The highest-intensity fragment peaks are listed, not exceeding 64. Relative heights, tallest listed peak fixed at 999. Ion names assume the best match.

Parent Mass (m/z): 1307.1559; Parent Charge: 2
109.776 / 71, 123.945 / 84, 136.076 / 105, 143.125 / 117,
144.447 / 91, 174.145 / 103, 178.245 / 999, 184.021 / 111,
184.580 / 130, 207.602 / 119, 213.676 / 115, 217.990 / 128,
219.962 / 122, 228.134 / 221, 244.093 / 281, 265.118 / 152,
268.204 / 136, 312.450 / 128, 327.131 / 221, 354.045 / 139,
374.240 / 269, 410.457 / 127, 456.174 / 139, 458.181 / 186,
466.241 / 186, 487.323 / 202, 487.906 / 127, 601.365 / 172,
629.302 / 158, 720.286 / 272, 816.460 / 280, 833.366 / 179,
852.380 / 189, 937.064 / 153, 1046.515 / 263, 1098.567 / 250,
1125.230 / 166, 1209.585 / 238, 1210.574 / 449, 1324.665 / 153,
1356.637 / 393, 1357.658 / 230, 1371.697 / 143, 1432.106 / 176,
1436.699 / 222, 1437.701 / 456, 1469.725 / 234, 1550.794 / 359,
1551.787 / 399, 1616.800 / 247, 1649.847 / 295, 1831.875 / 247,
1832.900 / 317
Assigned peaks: {"374.240": "y_3 +NLK", "487.323": "y_4 +I", "601.365": "y_5 +N", "816.460": "y_8 +GSA", "1046.515": "y_10 +DD", "1209.585": "y_11 +Y", "1437.701": "y_13 +N(+0.98)I", "1550.794": "y_14 +L", "1649.847": "y_15 +V", "244.093": "b_2 +DQ", "327.131": "b_3-H2O", "456.174": "b_4-H2O", "720.286": "b_6-H2O", "833.366": "b_7-H2O", "136.076": "imm. Y", "1551.787": "y_14 M+1"}
Candidate sequences:
#1 DQTETYLIVLN(+0.98)IYDDGSANINLK (confidence 85%)
Modifications: deamidation on N11 | Precursor error: +4.4 ppm | Intensity explained: 36% | Cleavages seen: 10 of 22 | Neutral mass: 2612.297 Da

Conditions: Sample: Prevotella intermedia ATCC 25611 = DSM 20706. The proteins had been digested by trypsin. Note that the instrument was Orbitrap Fusion Lumos.